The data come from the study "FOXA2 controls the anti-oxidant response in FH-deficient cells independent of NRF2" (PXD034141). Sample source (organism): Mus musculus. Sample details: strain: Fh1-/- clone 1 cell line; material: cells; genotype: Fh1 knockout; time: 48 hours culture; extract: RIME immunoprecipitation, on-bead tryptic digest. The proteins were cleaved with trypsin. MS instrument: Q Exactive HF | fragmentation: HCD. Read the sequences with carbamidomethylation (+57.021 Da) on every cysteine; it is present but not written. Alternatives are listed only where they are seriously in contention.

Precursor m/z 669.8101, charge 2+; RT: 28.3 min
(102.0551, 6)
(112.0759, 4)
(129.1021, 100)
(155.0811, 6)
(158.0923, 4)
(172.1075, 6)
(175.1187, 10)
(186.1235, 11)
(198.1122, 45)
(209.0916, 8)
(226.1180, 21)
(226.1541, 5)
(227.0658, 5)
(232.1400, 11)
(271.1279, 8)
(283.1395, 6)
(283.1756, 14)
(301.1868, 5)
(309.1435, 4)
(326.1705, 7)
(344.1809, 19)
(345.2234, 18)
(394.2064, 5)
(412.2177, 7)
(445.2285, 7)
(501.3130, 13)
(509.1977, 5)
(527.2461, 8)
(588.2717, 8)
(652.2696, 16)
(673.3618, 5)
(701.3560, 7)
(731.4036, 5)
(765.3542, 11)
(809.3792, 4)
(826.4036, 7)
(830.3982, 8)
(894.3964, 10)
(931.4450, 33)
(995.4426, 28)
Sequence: TK(+114.03)TEISEM(+15.99)NR
Chance of being right: 0.90
Formula: C53H91N15O23S
Calculated mass: 1337.6133 Da
Error: -5.7 ppm
Explained intensity: 34%
Backbone bonds with an ion: 5 of 9
Source protein: Keratin, type II cytoskeletal 8 (Krt8, P11679)
Protein positions: 309-318
Organism: Mus musculus
Labelled peaks: 175.1187 = y1 +R; 652.2696 = y5; 765.3542 = y6 +I; 894.3964 = y7 +E; 995.4426 = y8 +T; 344.1809 = b2 +TK(+114.03); 445.2285 = b3 +T; 158.0923 = y1-NH3; 588.2717 = y5-CH4SO; 701.3560 = y6-CH4SO; 830.3982 = y7-CH4SO; 931.4450 = y8-CH4SO; 326.1705 = b2-H2O; 102.0551 = imm(E)